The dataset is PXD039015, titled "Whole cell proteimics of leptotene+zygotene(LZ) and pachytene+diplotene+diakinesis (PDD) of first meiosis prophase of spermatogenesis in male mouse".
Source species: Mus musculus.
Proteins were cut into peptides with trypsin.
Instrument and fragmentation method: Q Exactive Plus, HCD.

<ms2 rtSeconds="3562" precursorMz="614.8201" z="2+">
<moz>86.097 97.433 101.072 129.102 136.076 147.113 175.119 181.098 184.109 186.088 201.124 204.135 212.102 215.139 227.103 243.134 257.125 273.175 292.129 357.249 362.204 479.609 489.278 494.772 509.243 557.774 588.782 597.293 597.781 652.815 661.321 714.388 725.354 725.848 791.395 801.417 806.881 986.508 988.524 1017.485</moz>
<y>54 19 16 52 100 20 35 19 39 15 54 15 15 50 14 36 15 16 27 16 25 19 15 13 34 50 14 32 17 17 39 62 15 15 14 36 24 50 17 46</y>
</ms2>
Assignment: LEGQSPQQVSR
Probability: 99%
Modified residues: none; Formula: C50H85N17O19; Precursor mass error: +4.0 ppm; Matched intensity: 30%; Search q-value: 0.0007; Measured neutral mass: 1227.626 Da; Order not fixed by the main ion series: L1-E2, G3-Q4, P6-Q7, Q8-S10
Fragment ions: imm. L/I 86.097, imm. Q 101.072, y(1) 175.119, a(2) 215.139, b(2) 243.134, y(4) 489.278, y(6) 714.388, y(7) 801.417, y(9) 986.508